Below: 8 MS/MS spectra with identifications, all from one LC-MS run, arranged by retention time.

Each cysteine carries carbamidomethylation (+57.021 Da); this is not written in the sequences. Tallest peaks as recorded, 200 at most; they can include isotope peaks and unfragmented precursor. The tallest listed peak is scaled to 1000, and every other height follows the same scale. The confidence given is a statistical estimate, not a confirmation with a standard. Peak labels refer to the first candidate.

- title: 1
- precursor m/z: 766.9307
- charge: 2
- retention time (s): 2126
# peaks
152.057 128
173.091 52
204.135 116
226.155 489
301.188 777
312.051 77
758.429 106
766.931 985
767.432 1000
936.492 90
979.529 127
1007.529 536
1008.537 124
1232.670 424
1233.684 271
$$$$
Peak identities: 173.091: b2, 204.135: y2, 226.155: internal PK, 301.188: y3, 766.931: prec^2+, 767.432: prec^2+ M+1, 936.492: b10, 979.529: a11, 1007.529: b11, 1008.537: b11 M+1, 1232.670: b13
Peptide matches:
  ATARPEAPAAAPKPGK | 0.90
Share of listed intensity explained: 89%
Source protein: Uncharacterized protein (SPO1241, Q5LU18)
Precursor neutral mass: 1531.847 Da

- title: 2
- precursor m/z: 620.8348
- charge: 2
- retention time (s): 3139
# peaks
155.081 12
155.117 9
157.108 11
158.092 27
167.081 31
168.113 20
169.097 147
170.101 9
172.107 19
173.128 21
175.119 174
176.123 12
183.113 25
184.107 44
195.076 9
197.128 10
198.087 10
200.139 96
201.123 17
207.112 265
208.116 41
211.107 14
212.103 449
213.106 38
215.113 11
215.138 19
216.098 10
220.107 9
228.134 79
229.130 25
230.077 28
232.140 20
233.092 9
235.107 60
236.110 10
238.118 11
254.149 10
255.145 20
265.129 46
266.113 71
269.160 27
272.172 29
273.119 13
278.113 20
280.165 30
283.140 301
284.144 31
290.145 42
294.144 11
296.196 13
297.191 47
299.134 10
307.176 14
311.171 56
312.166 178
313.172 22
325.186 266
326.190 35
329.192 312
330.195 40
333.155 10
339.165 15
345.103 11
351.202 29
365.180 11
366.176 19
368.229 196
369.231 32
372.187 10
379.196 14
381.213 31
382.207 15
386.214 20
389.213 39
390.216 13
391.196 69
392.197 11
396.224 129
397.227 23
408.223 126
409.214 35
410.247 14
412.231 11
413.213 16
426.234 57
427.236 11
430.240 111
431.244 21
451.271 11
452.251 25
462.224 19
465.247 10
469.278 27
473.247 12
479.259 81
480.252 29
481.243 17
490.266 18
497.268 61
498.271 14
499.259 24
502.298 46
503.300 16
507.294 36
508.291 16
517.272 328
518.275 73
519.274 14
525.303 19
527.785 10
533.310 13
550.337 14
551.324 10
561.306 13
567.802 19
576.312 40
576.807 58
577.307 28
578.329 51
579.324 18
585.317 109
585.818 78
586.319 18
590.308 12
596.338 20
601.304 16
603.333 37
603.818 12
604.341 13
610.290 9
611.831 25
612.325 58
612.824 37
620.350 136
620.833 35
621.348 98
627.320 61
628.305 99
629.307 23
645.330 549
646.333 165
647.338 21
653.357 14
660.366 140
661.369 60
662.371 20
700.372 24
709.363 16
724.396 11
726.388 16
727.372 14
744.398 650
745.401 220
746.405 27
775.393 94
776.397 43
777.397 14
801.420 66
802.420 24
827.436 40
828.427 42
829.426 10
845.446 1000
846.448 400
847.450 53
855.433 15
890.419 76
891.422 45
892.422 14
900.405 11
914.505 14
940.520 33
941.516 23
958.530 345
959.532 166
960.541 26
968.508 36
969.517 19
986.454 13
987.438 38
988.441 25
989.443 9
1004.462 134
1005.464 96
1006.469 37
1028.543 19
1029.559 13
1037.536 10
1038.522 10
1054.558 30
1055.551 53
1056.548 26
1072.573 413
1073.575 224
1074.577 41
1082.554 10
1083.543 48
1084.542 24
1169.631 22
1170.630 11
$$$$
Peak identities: 155.081: internal PG, 157.108: y1-H2O, 158.092: y1-NH3, 169.097: b2, 170.101: b2 M+1, 173.128: internal TV-CO, 175.119: y1, 176.123: y1 M+1, 183.113: internal TV-H2O, 184.107: internal PN-CO, 197.128: internal LT-H2O, 198.087: internal QS-H2O, 200.139: internal NL-CO, 201.123: internal TV, 212.103: internal PN, 213.106: internal PN M+1, 215.113: y2-NH3, 215.138: internal LT, 216.098: internal QS, 228.134: internal NL, 232.140: y2, 255.145: a3, 265.129: b3-H2O, 266.113: b3-NH3, 283.140: b3, 284.144: b3 M+1, 312.166: y3-NH3, 313.172: y3-NH3 M+1, 325.186: internal PNL, 326.190: internal PNL M+1, 329.192: y3, 330.195: y3 M+1, 368.229: a4, 369.231: a4 M+1, 379.196: b4-NH3, 396.224: b4, 397.227: b4 M+1, 412.231: y4-H2O, 413.213: y4-NH3, 426.234: internal PNLT, 427.236: internal PNLT M+1, 430.240: y4, 431.244: y4 M+1, 469.278: a5, 479.259: b5-H2O, 497.268: b5, 498.271: b5 M+1, 499.259: y5-H2O, 517.272: y5, 518.275: y5 M+1, 519.274: y5 M+2, 525.303: internal PNLTV, 527.785: y10-H2O^2+, 576.312: y11-H2O^2+, 576.807: y11-NH3^2+, 577.307: y11-NH3^2+ M+1, 578.329: b6-H2O, 585.317: y11^2+, 585.818: y11^2+ M+1, 586.319: y11^2+ M+2, 596.338: b6, 611.831: prec-H2O^2+, 612.325: prec-NH3^2+, 612.824: prec-NH3^2+ M+1, 620.833: prec^2+, 627.320: y6-H2O, 628.305: y6-NH3, 629.307: y6-NH3 M+1, 645.330: y6, 646.333: y6 M+1, 647.338: y6 M+2, 653.357: internal PNLTVQ, 724.396: b7, 726.388: y7-H2O, 727.372: y7-NH3, 744.398: y7, 745.401: y7 M+1, 746.405: y7 M+2, 827.436: y8-H2O, 828.427: y8-NH3, 829.426: y8-NH3 M+1, 845.446: y8, 846.448: y8 M+1, 847.450: y8 M+2, 940.520: y9-H2O, 941.516: y9-H2O M+1, 958.530: y9, 959.532: y9 M+1, 960.541: y9 M+2, 1054.558: y10-H2O, 1055.551: y10-NH3, 1056.548: y10-NH3 M+1, 1072.573: y10, 1073.575: y10 M+1, 1074.577: y10 M+2, 1169.631: y11, 1170.630: y11 M+1
Peptide matches:
  APNLTVQSTPGR | 0.99
Share of listed intensity explained: 74%
Source protein: Peptide/nickel/opine uptake family ABC transporter, periplasmic substrate-binding protein (SPO2995, Q5LP55)
Precursor neutral mass: 1239.655 Da

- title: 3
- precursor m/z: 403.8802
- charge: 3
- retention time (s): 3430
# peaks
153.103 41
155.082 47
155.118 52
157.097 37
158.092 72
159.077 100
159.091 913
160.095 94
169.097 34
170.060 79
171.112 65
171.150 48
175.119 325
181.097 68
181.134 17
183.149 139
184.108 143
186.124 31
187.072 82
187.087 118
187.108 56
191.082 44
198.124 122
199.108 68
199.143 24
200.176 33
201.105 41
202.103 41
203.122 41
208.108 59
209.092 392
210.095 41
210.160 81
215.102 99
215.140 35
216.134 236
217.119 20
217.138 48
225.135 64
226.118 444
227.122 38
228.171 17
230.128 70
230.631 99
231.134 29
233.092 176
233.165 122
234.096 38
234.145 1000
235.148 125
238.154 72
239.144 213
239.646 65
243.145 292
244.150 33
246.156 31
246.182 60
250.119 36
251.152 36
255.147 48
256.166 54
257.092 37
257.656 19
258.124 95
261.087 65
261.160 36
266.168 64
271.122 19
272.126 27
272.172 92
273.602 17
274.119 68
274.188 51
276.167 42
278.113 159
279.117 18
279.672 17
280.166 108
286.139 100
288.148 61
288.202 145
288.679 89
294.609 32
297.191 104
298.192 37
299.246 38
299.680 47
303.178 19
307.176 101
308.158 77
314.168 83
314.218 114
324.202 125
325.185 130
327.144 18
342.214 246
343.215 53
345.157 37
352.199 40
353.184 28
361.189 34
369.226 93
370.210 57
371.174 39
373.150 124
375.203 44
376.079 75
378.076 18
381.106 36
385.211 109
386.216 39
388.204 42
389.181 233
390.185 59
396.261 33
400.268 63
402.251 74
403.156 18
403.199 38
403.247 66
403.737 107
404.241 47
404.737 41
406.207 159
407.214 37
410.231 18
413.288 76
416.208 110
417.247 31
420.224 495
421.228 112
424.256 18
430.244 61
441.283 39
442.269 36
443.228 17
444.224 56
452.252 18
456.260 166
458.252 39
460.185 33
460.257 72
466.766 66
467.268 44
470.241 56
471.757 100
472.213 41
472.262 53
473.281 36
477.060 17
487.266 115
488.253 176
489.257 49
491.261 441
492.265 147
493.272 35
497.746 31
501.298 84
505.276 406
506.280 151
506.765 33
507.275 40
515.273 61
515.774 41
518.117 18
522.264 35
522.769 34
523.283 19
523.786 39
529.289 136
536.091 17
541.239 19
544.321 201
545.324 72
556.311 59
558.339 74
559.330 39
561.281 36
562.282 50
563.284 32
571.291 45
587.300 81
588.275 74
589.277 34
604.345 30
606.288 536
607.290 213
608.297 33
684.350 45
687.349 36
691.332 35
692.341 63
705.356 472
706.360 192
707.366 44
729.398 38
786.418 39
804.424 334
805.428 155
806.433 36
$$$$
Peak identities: 159.077: internal DA-CO, 159.091: Imm-W, 160.095: Imm-W M+1, 171.150: internal VV-CO, 187.072: internal DA, 187.108: internal VD-CO, 199.143: internal VV, 200.176: internal KV-CO, 202.103: y3-NH3^2+, 215.102: internal VD, 216.134: y2-H2O, 217.119: y2-NH3, 217.138: y2-H2O M+1, 228.171: internal KV, 230.128: internal AW-CO, 234.145: y2, 235.148: y2 M+1, 243.145: internal NK, 244.150: internal NK M+1, 250.119: a2, 258.124: internal AW, 261.087: b2-NH3, 274.119: internal WS, 278.113: b2, 279.117: b2 M+1, 286.139: internal VDA, 314.168: internal VVD, 327.144: internal AWS-H2O, 342.214: internal NKV, 343.215: internal NKV M+1, 345.157: internal AWS, 353.184: y6^2+, 373.150: internal DAW, 389.181: b3-NH3, 390.185: b3-NH3 M+1, 406.207: b3, 407.214: b3 M+1, 420.224: y3, 421.228: y3 M+1, 441.283: internal NKVV, 442.269: internal KVVD, 458.252: y8-NH3^2+, 460.185: internal DAWS, 466.766: y8^2+, 467.268: y8^2+ M+1, 487.266: b4-H2O, 488.253: b4-NH3, 489.257: b4-NH3 M+1, 491.261: y4, 492.265: y4 M+1, 493.272: y4 M+2, 505.276: b4, 506.280: b4 M+1, 515.273: y9-NH3^2+, 515.774: y9-NH3^2+ M+1, 523.786: y9^2+, 588.275: y5-H2O, 589.277: y5-H2O M+1, 604.345: b5, 606.288: y5, 607.290: y5 M+1, 608.297: y5 M+2, 687.349: y6-H2O, 705.356: y6, 706.360: y6 M+1, 707.366: y6 M+2, 786.418: y7-H2O, 804.424: y7, 805.428: y7 M+1, 806.433: y7 M+2
Peptide matches:
  YNKVVDAWSK | 0.99
Share of listed intensity explained: 52%
Source protein: DNA-directed RNA polymerase subunit beta' (rpoC, Q5LMQ6)
Precursor neutral mass: 1208.619 Da

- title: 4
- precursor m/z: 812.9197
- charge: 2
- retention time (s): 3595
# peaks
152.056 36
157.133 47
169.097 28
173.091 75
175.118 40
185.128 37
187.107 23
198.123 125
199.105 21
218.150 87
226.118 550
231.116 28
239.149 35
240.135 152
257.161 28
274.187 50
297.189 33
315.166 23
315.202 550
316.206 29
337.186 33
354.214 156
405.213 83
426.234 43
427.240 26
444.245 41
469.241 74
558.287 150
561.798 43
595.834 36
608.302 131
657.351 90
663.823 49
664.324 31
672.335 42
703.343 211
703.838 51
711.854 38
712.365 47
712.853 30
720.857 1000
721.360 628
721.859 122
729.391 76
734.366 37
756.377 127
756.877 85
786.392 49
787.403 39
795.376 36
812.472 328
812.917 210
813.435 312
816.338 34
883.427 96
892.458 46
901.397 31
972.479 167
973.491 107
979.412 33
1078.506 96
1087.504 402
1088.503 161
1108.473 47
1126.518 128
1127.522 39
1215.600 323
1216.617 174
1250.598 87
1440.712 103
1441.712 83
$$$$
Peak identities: 157.133: a2, 169.097: internal AP, 185.128: b2, 198.123: internal PQ-CO, 218.150: y2, 226.118: internal PQ, 257.161: internal QK, 315.202: y3, 316.206: y3 M+1, 354.214: internal PQK, 426.234: y4-H2O, 427.240: y4-H2O M+1, 444.245: y4, 469.241: internal PQKD, 558.287: y5, 608.302: y10^2+, 657.351: y6, 663.823: y11-NH3^2+, 664.324: y11-NH3^2+ M+1, 672.335: y11^2+, 711.854: y12-H2O^2+, 720.857: y12^2+, 721.360: y12^2+ M+1, 721.859: y12^2+ M+2, 756.377: y13^2+, 756.877: y13^2+ M+1, 786.392: y7, 787.403: y7 M+1, 812.917: prec^2+, 972.479: y8, 973.491: y8 M+1, 1087.504: y9, 1088.503: y9 M+1, 1215.600: y10, 1440.712: y12, 1441.712: y12 M+1
Peptide matches:
  LAPQKDWEVNEPAK | 0.99
Share of listed intensity explained: 69%
Source protein: Catalase-peroxidase (katG, Q5LLG6)
Precursor neutral mass: 1623.825 Da

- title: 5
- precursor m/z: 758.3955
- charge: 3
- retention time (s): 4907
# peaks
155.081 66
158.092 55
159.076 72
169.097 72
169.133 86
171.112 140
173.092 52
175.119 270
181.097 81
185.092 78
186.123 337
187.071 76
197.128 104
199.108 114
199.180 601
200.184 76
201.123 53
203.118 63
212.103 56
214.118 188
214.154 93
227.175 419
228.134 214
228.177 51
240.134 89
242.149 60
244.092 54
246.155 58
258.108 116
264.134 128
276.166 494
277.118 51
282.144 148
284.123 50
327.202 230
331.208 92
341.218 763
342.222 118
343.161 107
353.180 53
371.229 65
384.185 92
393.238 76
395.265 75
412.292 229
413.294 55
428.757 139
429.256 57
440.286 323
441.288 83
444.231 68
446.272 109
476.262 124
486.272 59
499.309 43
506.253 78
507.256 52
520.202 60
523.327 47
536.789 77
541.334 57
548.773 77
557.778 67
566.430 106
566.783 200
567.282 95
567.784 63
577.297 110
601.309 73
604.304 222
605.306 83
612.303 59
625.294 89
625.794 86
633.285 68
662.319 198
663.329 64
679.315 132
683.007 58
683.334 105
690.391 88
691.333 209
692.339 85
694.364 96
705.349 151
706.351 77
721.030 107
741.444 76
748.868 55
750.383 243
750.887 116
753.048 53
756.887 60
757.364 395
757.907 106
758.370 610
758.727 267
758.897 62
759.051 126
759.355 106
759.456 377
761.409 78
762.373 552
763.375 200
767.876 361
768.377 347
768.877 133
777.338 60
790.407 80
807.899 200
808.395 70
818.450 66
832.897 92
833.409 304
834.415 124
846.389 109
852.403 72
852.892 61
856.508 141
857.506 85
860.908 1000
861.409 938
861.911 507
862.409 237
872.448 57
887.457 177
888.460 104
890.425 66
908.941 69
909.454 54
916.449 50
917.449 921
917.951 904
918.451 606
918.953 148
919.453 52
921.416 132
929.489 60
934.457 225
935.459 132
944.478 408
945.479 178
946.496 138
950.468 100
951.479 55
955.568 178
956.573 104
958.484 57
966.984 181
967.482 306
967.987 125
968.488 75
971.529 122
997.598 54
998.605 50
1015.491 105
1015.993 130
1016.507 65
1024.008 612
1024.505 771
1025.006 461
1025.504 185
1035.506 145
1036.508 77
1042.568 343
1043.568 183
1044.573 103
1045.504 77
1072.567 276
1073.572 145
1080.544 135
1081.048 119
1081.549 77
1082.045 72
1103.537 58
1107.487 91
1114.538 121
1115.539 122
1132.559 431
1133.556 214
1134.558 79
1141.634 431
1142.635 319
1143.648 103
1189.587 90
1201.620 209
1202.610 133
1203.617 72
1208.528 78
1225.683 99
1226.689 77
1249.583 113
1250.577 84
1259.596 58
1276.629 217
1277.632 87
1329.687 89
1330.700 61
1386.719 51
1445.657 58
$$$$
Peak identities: 158.092: y1-NH3, 159.076: a2, 175.119: y1, 187.071: b2, 242.149: internal AGI, 284.123: b3, 331.208: y3, 353.180: y7^2+, 476.262: internal PAGIH, 486.272: b10^2+, 557.778: y12-H2O^2+, 566.783: y12^2+, 567.282: y12^2+ M+1, 567.784: y12^2+ M+2, 604.304: y6, 605.306: y6 M+1, 662.319: b7, 663.329: b7 M+1, 705.349: y7, 706.351: y7 M+1, 762.373: y8, 763.375: y8 M+1, 833.409: y9, 834.415: y9 M+1, 916.449: y10-H2O, 934.457: y10, 935.459: y10 M+1, 971.529: b10, 1035.506: y11, 1036.508: y11 M+1, 1042.568: b11, 1043.568: b11 M+1, 1044.573: b11 M+2, 1114.538: y12-H2O, 1115.539: y12-NH3, 1132.559: y12, 1133.556: y12 M+1, 1134.558: y12 M+2, 1141.634: b12, 1142.635: b12 M+1, 1143.648: b12 M+2
Peptide matches:
  ADPAGIHPIVAVPTTAGTGSEVGR | 0.90
Share of listed intensity explained: 20%
Source protein: Alcohol dehydrogenase 2 (SPO2609, Q5LQ86)
Precursor neutral mass: 2272.165 Da

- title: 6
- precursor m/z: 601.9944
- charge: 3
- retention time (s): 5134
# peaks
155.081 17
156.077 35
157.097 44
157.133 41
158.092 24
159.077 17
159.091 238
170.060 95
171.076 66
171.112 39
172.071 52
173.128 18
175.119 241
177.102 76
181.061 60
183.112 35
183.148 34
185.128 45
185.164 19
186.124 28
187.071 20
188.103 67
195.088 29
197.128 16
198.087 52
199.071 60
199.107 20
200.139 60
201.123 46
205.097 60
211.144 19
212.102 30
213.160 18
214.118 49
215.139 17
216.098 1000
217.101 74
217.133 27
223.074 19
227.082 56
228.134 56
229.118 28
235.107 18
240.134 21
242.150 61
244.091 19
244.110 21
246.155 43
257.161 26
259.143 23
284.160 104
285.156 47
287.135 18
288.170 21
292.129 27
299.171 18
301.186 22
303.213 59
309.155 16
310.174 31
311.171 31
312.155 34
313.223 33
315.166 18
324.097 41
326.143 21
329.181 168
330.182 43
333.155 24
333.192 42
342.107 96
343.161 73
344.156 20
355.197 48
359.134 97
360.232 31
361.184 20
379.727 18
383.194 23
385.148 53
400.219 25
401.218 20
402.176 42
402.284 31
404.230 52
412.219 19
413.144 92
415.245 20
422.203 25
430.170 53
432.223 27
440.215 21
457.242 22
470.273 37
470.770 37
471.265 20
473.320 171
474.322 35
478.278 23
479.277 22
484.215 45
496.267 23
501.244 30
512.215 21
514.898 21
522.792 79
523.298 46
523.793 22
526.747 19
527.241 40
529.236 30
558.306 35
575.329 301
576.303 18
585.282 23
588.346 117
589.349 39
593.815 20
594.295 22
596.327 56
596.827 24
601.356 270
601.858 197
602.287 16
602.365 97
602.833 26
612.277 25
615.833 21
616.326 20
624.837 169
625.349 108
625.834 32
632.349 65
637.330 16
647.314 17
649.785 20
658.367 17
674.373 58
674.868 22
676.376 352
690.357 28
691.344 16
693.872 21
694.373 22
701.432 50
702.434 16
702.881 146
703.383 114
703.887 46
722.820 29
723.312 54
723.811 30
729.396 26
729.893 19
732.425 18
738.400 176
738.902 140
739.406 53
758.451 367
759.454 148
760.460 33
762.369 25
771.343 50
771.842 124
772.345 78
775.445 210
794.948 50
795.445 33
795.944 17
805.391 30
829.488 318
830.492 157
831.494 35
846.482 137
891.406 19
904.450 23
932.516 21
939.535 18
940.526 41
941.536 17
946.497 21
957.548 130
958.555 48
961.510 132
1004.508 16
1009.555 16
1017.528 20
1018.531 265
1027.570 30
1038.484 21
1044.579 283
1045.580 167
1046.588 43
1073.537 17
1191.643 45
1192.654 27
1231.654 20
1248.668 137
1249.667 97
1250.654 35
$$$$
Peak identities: 157.097: internal GV, 157.133: internal IA-CO, 158.092: y1-NH3, 159.077: internal DA-CO, 171.112: internal GL, 175.119: y1, 177.102: internal GF-CO, 185.128: internal IA, 187.071: internal DA, 188.103: a2, 198.087: b2-H2O, 199.071: b2-NH3, 200.139: internal NI-CO, 201.123: internal LD-CO, 205.097: internal GF, 214.118: internal GVG, 216.098: b2, 217.101: b2 M+1, 228.134: internal NI, 229.118: internal LD, 235.107: internal FS, 242.150: internal IAG, 285.156: internal AGVG, 287.135: internal SQA, 292.129: internal GFS, 299.171: internal NIA, 301.186: a3, 303.213: y2, 311.171: b3-H2O, 312.155: b3-NH3, 329.181: b3, 330.182: b3 M+1, 344.156: internal SQAG, 361.184: internal GVGF, 379.727: y7^2+, 383.194: b4-NH3, 400.219: b4, 402.284: y3, 415.245: y8^2+, 440.215: b5-NH3, 457.242: b5, 470.273: y9-H2O^2+, 470.770: y9-H2O^2+ M+1, 473.320: y4, 474.322: y4 M+1, 522.792: y10^2+, 523.298: y10^2+ M+1, 588.346: y5, 589.349: y5 M+1, 596.327: y11^2+, 596.827: y11^2+ M+1, 615.833: y12-H2O^2+, 616.326: y12-NH3^2+, 624.837: y12^2+, 674.373: y13^2+, 674.868: y13^2+ M+1, 693.872: y14-H2O^2+, 694.373: y14-NH3^2+, 701.432: y6, 702.434: y6 M+1, 702.881: y14^2+, 703.383: y14^2+ M+1, 703.887: y14^2+ M+2, 729.396: y15-H2O^2+, 729.893: y15-H2O^2+ M+1, 738.400: y15^2+, 738.902: y15^2+ M+1, 739.406: y15^2+ M+2, 758.451: y7, 759.454: y7 M+1, 760.460: y7 M+2, 794.948: y16^2+, 795.445: y16^2+ M+1, 795.944: y16^2+ M+2, 829.488: y8, 830.492: y8 M+1, 831.494: y8 M+2, 939.535: y9-H2O, 940.526: y9-NH3, 941.536: y9-NH3 M+1, 957.548: y9, 958.555: y9 M+1, 1044.579: y10, 1045.580: y10 M+1, 1046.588: y10 M+2, 1191.643: y11, 1192.654: y11 M+1, 1248.668: y12, 1249.667: y12 M+1
Peptide matches:
  TNIAGVGFSQAGLDAVKR | 0.99
Share of listed intensity explained: 55%
Source protein: Acyl-CoA dehydrogenase family protein (SPO0774, Q5LVC8)
Precursor neutral mass: 1802.961 Da
Probable co-eluting peptide: WGDAVTPGFVR (2+), giving 244.110: b2, 359.134: b3, 430.170: b4, 478.278: y4, 575.329: y5, 676.376: y6, 775.445: y7, 846.482: y8, 961.510: y9, 1018.531: y10

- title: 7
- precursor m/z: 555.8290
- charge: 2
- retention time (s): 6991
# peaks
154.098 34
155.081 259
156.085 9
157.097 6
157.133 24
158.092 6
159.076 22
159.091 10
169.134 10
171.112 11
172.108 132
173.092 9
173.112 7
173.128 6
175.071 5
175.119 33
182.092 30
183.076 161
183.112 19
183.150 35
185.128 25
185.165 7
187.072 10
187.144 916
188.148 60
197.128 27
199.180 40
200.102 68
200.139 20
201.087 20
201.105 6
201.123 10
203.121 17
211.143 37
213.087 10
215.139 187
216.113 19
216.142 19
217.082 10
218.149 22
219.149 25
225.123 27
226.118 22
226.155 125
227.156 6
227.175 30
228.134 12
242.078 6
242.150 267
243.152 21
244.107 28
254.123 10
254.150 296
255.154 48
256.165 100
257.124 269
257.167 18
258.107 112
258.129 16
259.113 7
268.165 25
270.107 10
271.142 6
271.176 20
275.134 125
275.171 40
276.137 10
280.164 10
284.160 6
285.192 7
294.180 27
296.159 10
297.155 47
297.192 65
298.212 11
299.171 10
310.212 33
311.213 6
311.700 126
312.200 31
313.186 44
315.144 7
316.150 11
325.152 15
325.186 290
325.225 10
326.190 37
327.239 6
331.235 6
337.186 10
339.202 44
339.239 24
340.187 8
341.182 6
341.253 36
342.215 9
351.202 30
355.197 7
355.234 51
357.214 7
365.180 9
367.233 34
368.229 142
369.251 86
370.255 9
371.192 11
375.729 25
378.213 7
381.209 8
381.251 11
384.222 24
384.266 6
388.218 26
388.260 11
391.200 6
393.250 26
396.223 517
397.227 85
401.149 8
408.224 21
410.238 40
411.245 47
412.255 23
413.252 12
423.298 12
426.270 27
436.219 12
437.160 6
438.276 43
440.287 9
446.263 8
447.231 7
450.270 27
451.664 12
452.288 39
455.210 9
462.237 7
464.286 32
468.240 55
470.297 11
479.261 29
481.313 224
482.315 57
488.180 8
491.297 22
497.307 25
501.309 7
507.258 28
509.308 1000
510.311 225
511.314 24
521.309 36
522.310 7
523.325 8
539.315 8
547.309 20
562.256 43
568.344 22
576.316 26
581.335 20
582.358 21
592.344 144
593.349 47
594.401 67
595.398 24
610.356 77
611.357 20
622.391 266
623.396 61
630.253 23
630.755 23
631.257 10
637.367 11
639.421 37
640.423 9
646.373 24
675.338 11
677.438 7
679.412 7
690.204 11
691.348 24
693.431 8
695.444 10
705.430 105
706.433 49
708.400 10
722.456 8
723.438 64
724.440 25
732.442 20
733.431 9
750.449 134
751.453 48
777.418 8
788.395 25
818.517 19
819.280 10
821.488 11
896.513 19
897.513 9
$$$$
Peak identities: 187.144: a2, 188.148: a2 M+1, 197.128: b2-H2O, 215.139: b2, 216.142: b2 M+1, 228.134: internal GVA, 242.150: internal VAA, 243.152: internal VAA M+1, 254.150: internal PGV, 255.154: internal PGV M+1, 256.165: internal AAL, 257.124: y3-H2O, 257.167: internal AAL M+1, 258.107: y3-NH3, 258.129: y3-H2O M+1, 268.165: internal LPG, 275.134: y3, 276.137: y3 M+1, 294.180: b3-H2O, 298.212: internal ALI, 299.171: internal GVAA, 313.186: internal IQA, 325.186: internal PGVA, 326.190: internal PGVA M+1, 351.202: b4-H2O, 355.234: internal LIQ, 367.233: internal LPGV, 369.251: internal AALI, 370.255: internal AALI M+1, 371.192: y4-NH3, 388.218: y4, 396.223: internal PGVAA, 397.227: internal PGVAA M+1, 426.270: internal ALIQ, 450.270: b5-H2O, 509.308: internal PGVAAL, 510.311: internal PGVAAL M+1, 511.314: internal PGVAAL M+2, 521.309: b6-H2O, 522.310: b6-H2O M+1, 539.315: b6, 547.309: prec-NH3^2+, 582.358: a7, 592.344: b7-H2O, 593.349: b7-H2O M+1, 610.356: b7, 611.357: b7 M+1, 695.444: a8, 705.430: b8-H2O, 706.433: b8-H2O M+1, 723.438: b8, 724.440: b8 M+1, 818.517: b9-H2O, 896.513: y10, 897.513: y10 M+1
Peptide matches:
  TLPGVAALIQAG | 0.90
Share of listed intensity explained: 58%
Source protein: Phosphoglycerate kinase (pgk, Q5LR94)
Precursor neutral mass: 1109.643 Da

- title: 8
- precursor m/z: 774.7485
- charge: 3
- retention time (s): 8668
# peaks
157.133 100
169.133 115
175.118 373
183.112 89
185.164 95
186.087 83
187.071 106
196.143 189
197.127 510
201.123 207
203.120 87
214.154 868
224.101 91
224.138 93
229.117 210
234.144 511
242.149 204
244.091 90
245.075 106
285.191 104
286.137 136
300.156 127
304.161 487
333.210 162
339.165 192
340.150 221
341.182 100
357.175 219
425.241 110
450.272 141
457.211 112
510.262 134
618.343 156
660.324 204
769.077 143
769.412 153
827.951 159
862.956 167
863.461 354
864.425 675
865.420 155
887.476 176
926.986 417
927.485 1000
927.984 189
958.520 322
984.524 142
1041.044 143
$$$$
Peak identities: 214.154: a2, 224.138: b2-H2O, 234.144: y2, 242.149: b2, 286.137: internal DIG, 300.156: internal ELG, 333.210: y3, 339.165: b3-H2O, 340.150: b3-NH3, 357.175: b3, 618.343: y6, 862.956: y16^2+, 926.986: y18^2+, 1041.044: y20^2+
Peptide matches:
  QIDIGAALQSHVQTELGEVVSK | 0.90
Share of listed intensity explained: 33%
Source protein: Ribosome hibernation promoting factor (hpf, Q5LWN3)
Precursor neutral mass: 2321.224 Da

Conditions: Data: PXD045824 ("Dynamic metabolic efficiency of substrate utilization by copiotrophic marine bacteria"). The study's record names Alteromonas macleodii and Ruegeria pomeroyi DSS-3. Conditions of this sample: strain: DSS-3; material: cells; medium: acetate. The proteins had been digested by trypsin. The data come from Orbitrap Fusion.